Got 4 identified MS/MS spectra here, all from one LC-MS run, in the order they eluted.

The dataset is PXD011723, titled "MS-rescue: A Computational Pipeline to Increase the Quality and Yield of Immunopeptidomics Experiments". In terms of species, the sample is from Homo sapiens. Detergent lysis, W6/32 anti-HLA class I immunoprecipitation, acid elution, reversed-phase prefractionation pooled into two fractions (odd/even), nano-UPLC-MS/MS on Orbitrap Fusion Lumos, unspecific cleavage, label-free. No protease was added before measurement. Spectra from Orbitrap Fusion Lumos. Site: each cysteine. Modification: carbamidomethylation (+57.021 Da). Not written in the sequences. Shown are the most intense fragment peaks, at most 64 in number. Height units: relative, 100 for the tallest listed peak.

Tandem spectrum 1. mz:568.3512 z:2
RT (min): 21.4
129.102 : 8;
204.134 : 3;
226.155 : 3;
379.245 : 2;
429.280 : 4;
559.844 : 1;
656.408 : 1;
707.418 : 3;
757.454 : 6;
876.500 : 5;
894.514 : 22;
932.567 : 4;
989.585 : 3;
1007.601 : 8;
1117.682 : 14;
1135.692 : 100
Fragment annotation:
  204.134 y2 +GK
  429.280 y4 +PK
  656.408 y6 +VQ
  757.454 y7 +T
  894.514 y8 +H
  1007.601 y9 +L
  379.245 b3 +KLH
  707.418 b6 +TVQ
  932.567 b8 +PK
  989.585 b9 +G
  129.102 y1-H2O
  876.500 y8-H2O
  1135.692 precursor
Candidates:
1. KLHTVQPKGK, 99%

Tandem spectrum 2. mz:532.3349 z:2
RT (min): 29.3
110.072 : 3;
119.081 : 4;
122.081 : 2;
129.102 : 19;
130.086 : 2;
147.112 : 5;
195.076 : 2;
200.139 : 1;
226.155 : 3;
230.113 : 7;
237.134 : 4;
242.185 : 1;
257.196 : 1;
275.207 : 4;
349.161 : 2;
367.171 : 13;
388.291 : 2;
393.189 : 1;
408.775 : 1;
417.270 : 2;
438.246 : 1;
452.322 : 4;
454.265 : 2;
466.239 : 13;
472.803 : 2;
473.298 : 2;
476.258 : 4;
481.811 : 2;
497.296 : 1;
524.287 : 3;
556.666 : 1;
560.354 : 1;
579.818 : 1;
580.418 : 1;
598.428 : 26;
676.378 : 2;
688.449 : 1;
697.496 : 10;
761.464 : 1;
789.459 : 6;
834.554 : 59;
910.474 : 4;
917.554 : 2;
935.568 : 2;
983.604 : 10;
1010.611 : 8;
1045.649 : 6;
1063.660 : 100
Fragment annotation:
  147.112 y1 +K
  275.207 y2 +K
  388.291 y3 +L
  598.428 y5 +PL
  697.496 y6 +V
  834.554 y7 +H
  481.811 y8(2+) +Q
  230.113 b2 +TQ
  367.171 b3 +H
  466.239 b4 +V
  676.378 b6 +PL
  789.459 b7 +L
  917.554 b8 +K
  129.102 y1-H2O
  130.086 y1-NH3
  257.196 y2-H2O
  473.298 y8-NH3(2+)
  349.161 b3-H2O
  438.246 a4
  761.464 a7
  1063.660 precursor
  237.134 int(HV)
  242.185 int(LK)
  452.322 int(PLLK)
  110.072 H immonium
Candidates:
1. TQHVPLLKK, 99%

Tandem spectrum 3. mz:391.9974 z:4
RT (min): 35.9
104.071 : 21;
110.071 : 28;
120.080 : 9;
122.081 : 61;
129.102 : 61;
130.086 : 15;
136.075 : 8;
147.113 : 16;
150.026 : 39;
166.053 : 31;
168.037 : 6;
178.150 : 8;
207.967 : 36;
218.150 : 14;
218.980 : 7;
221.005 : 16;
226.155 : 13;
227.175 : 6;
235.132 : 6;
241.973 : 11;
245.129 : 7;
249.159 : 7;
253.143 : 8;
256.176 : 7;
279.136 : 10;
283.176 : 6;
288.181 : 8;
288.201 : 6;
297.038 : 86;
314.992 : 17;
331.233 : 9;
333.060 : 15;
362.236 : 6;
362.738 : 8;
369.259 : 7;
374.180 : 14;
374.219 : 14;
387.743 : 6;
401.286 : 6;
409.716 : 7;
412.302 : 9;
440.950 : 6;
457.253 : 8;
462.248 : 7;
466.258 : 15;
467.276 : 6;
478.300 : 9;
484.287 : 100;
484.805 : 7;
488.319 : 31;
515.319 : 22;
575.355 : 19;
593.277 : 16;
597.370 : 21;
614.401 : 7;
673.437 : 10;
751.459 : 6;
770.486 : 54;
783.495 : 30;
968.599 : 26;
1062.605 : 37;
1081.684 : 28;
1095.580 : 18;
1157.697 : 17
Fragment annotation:
  147.113 y1 +K
  218.150 y2 +A
  331.233 y3 +L
  478.300 y4 +F
  575.355 y5 +P
  288.181 y5(2+)
  968.599 y8 +HKK
  484.805 y8(2+)
  1081.684 y9 +L
  256.176 b2 +RV
  369.259 b3 +L
  484.287 b4 +D
  597.370 b5 +L
  129.102 y1-H2O
  130.086 y1-NH3
  120.080 b2-NH3(2+)
  387.743 precursor-NH3(4+)
  110.071 H immonium
Candidates:
1. RVLDLHKKPFLAK, 99%

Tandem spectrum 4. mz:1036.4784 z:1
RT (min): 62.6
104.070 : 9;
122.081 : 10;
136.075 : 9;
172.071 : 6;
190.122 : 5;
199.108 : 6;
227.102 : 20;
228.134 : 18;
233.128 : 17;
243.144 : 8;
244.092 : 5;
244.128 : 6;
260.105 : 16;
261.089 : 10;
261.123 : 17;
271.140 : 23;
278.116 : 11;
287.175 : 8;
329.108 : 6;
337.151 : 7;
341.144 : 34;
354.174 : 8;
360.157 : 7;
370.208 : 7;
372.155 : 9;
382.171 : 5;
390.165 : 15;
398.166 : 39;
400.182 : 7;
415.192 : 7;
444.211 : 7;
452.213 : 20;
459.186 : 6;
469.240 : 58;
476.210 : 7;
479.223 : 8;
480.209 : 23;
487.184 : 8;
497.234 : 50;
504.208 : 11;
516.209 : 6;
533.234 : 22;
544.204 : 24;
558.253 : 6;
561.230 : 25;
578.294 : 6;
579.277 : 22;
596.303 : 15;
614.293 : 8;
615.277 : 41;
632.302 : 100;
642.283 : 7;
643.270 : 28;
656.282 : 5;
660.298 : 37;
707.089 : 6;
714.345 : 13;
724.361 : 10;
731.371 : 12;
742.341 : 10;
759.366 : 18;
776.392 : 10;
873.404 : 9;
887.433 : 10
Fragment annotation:
  278.116 y2 +QM
  873.404 y8
  261.123 b2 +YP
  390.165 b3 +E
  504.208 b4 +N
  561.230 b5 +G
  660.298 b6 +V
  759.366 b7 +V
  260.105 y2-H2O
  487.184 b4-NH3
  544.204 b5-NH3
  642.283 b6-H2O
  643.270 b6-NH3
  742.341 b7-NH3
  233.128 a2
  476.210 a4
  533.234 a5
  632.302 a6
  731.371 a7
  271.140 int(NGV)
  341.144 int(PEN)
  370.208 int(NGVV)
  398.166 int(PENG)
  400.182 int(ENGV)
  497.234 int(PENGV)
  596.303 int(PENGVV)
  136.075 Y immonium
Candidates:
1. YPENGVVQM, 99%